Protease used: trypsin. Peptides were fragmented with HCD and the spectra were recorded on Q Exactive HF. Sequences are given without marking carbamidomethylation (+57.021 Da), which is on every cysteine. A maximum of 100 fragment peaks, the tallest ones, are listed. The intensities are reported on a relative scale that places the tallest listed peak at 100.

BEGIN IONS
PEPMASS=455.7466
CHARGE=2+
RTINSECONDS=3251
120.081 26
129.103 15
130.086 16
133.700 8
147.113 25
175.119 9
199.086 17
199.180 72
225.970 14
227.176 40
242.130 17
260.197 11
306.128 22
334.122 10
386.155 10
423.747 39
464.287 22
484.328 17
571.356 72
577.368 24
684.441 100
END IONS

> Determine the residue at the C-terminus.
Lysine (K).

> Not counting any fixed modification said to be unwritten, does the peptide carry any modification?
Yes, oxidation on M1.

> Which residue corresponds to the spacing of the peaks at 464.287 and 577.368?
With a residue mass of 113.084, leucine or isoleucine (L/I) matches the gap of 113.081.

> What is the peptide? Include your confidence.
M[Oxidation]WLGFLK (99%)

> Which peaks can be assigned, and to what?
423.747 = p-CH4SO 2+ | 120.081 = F immonium | 147.113 = y1 | 577.368 = y5 | 306.128 = a2 | 464.287 = y4 | 130.086 = y1-NH3 | 129.103 = y1-H2O | 260.197 = y2 | 334.122 = b2

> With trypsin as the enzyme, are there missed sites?
None present.

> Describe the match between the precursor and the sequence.
Calculated m/z: 455.7464; error: +0.4 ppm.